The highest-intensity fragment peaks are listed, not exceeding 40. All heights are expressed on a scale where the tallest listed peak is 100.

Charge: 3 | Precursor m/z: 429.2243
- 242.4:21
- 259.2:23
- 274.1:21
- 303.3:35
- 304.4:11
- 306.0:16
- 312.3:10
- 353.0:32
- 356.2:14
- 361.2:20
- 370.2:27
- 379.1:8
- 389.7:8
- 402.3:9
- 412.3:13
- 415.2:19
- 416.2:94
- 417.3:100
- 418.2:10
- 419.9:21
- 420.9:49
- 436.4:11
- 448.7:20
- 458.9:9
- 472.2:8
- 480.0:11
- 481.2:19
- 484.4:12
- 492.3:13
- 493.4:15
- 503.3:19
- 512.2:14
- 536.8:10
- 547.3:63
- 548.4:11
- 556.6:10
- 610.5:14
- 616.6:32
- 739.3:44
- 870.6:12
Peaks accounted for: y2 +RK at 303.3, y3 +L at 416.2, y5 +PP at 610.5, y5(2+) at 306.0, b4 at 417.3, b8 at 870.6, b9(2+) +L at 492.3, a3 at 274.1, b4 M+1 at 418.2
Suggested sequence: GEDDKMPPLRK
Estimated confidence: toss-up
Alternatives: n/a
Precursor neutral mass: 1284.651 Da

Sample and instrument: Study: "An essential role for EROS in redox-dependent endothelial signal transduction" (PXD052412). Species: Homo sapiens. The sample: strain: HUVEC; material: cells. The proteins underwent trypsin digestion. These are CID spectra acquired on LTQ Orbitrap Elite. Fragment masses are of low resolution, good to about 0.5 m/z.